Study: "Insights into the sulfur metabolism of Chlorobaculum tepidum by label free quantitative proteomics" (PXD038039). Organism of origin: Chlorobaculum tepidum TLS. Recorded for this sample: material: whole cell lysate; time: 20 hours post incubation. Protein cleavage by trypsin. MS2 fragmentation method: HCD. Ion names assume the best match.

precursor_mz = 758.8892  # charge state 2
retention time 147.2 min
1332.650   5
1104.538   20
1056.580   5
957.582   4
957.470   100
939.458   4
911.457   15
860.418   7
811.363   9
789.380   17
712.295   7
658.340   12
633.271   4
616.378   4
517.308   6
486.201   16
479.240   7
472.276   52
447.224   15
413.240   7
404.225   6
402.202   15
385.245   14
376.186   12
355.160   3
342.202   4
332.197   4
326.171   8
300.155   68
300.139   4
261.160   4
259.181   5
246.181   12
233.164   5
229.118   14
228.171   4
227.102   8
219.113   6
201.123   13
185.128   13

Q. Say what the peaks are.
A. y_2 +VK 246.181, y_4 +PE 472.276, y_6 +GE 658.340, y_7 +M 789.380, y_8 +A 860.418, y_9 +P 957.470, y_9^2+ 479.240, y_10 +F 1104.538, y_12 +DL 1332.650, b_2 +AL 185.128, b_3 +D 300.155, b_4 +L 413.240, y_2-H2O 228.171, y_9-H2O 939.458, a_4 385.245, LD-CO internal 201.123, EP internal 227.102, LD internal 229.118, LF-CO internal 233.164, LF internal 261.160, PAM internal 300.139, PEV internal 326.171, LDL internal 342.202, DLF internal 376.186, PAMGE internal 486.201

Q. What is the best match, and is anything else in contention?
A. ALDLFPAMGEPEVK (prob. 99%)
Likely also present: RPDLNSIDLEGATQM(+15.99)VIGTAR (3+, m/z 758.39): y_4 404.225, y_5 517.308, y_6 616.378, b_8 911.457